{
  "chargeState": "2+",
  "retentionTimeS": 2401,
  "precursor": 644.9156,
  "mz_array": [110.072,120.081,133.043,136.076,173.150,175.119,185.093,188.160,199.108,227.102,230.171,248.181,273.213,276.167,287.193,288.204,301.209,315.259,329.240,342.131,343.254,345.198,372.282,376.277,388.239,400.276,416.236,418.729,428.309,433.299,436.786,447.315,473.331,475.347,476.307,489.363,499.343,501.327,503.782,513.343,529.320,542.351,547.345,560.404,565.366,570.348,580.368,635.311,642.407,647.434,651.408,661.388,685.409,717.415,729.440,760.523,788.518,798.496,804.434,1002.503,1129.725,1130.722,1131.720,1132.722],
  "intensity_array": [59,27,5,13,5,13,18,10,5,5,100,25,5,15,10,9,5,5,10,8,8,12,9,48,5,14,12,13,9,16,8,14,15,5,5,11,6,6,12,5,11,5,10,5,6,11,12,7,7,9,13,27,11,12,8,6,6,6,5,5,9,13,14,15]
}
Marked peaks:
376.277 y1
447.315 y2
560.404 y3
647.434 y4
760.523 y5
345.198 b1
416.236 b2
529.320 b3
642.407 b4
729.440 b5
388.239 a2
501.327 a3
230.171 cleaved tag
What it could be:
1) (+229.16)-N(+0.98)ALLSLAK(+229.16): 0.99
Calculated monoisotopic mass: 1287.8168 Da; Matched intensity: 30%; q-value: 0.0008; Species: Homo sapiens; Neutral mass: 1287.817 Da

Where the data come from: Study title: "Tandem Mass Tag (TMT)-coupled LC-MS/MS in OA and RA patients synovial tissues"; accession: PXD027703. The sample comes from Homo sapiens. The sample: run type: fraction series; material: synovial tissue; mixed groups: rheumatoid arthritis pools and osteoarthritis pools; extract: high pH reversed-phase peptide fraction. The protease used was trypsin. Spectra from Q Exactive, fragmentation method HCD.